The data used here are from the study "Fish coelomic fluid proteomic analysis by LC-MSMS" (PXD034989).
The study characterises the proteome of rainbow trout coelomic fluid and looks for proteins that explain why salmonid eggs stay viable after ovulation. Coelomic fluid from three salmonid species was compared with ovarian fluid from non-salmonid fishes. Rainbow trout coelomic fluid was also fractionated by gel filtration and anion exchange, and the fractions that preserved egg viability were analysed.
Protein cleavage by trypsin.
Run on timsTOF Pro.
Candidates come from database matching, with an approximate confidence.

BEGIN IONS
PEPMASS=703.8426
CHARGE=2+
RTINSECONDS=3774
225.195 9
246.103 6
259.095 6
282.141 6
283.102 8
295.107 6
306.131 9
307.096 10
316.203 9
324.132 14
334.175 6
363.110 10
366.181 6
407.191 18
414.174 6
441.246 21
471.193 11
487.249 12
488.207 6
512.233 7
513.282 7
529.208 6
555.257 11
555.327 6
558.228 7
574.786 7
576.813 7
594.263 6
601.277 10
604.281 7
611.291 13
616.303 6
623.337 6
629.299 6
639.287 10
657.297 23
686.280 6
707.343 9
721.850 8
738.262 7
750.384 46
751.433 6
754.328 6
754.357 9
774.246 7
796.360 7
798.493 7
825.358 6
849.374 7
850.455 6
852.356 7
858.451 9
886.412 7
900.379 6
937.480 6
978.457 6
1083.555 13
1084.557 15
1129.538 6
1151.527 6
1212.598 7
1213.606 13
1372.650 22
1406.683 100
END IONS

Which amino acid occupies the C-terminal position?
That is lysine (K).

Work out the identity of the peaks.
407.191 [y3], 750.384 [y6], 1083.555 [y9], 1212.598 [y10], 324.132 [b3], 471.193 [b4], 558.228 [b5], 657.297 [b6], 754.357 [b7], 1129.538 [b10], 639.287 [b6-H2O], 1406.683 [p], 334.175 [internal-FSV], 414.174 [internal-HEF], 604.281 [internal-PFVEM], 1084.557 [y9 isotope]

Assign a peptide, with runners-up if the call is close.
* GHEFSVPFVEMK (0.99)

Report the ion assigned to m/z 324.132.
m/z 324.132: b3, the first 3 residues (GHE), charge 1+.